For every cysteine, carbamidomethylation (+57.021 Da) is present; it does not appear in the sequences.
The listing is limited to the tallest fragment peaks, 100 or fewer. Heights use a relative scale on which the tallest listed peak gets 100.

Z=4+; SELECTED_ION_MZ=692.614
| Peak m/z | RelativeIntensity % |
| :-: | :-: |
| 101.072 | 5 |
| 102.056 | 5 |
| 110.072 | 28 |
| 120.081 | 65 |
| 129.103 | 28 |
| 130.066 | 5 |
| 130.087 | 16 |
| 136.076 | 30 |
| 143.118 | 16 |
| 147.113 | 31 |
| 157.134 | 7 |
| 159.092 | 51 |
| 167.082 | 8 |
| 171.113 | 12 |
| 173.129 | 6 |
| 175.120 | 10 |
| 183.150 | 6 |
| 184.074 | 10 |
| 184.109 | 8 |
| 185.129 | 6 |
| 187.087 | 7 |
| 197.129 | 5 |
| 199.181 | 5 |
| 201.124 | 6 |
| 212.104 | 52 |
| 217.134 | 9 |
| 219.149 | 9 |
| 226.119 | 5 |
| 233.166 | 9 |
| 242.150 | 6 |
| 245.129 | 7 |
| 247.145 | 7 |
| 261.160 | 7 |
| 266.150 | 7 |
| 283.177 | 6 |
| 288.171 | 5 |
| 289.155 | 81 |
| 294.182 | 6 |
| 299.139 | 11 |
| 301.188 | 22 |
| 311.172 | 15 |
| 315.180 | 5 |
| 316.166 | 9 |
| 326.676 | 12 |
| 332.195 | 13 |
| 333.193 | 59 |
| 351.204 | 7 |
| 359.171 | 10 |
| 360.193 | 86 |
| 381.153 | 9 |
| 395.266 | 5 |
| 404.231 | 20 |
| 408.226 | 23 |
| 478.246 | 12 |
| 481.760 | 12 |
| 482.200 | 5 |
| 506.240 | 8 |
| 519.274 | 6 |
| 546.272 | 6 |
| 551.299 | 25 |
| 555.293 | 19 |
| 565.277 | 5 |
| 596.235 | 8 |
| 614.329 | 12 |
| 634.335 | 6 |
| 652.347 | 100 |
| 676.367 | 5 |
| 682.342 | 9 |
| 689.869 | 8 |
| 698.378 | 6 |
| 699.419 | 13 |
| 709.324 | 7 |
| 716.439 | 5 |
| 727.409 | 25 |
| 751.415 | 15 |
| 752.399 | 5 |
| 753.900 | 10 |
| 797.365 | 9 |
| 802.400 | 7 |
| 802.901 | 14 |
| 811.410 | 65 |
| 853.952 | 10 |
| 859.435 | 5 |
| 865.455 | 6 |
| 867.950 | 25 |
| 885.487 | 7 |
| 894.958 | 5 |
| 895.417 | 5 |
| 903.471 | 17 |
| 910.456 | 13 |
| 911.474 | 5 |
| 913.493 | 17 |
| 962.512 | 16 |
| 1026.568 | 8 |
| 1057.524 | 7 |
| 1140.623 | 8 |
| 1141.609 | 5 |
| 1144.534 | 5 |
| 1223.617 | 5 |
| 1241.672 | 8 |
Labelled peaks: {"imm. Q": 101.072, "imm. E": 102.056, "imm. H": 110.072, "imm. F": 120.081, "y1-H2O": 129.103, "y1-NH3": 130.087, "y1": 147.113, "internal-LA-CO": 157.134, "imm. W": 159.092, "internal-SL-CO": 173.129, "internal-PN-CO": 184.109, "internal-LA": 185.129, "internal-VP": 197.129, "internal-SL": 201.124, "internal-PN": 212.104, "internal-PF-CO": 217.134, "internal-PF": 245.129, "y2": 294.182, "internal-PNV": 311.172, "y6²⁺": 326.676, "y3-H2O": 333.193, "y3": 351.204, "internal-PFGG": 359.171, "internal-HQD": 381.153, "y4": 408.226, "y9²⁺": 481.760, "internal-THQD": 482.200, "internal-PFGGF": 506.240, "y5": 555.293, "b6": 614.329, "y6": 652.347, "b12²⁺": 689.869, "a7": 699.419, "b7": 727.409, "y7": 751.415, "b13²⁺": 753.900, "b14-H2O²⁺": 802.400, "b14-NH3²⁺": 802.901, "b14²⁺": 811.410, "b15-NH3²⁺": 859.435, "y8": 865.455, "b15²⁺": 867.950, "b16-NH3²⁺": 894.958, "b16²⁺": 903.471, "b8": 913.493, "y9": 962.512, "b9": 1026.568, "b10": 1140.623, "b11": 1241.672}
Assignment: RLEAGSLWINTHQDLAPNVPFGGFK [near certain]
Mods: none
Molecular formula: C127H191N35O35
Calculated mass: 2766.4242 Da
Share of listed intensity explained: 60%
Backbone bonds with an ion: 19 of 24
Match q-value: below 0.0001
Source protein: aldehyde dehydrogenase (NAD(+)) (NCU09648, Q7S275)
Residues whose order the peaks leave open: R1-S6

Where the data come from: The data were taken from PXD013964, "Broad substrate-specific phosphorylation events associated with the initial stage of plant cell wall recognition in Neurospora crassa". The specimen is from Neurospora crassa. Proteolysis: trypsin. Instrument of acquisition: Q Exactive.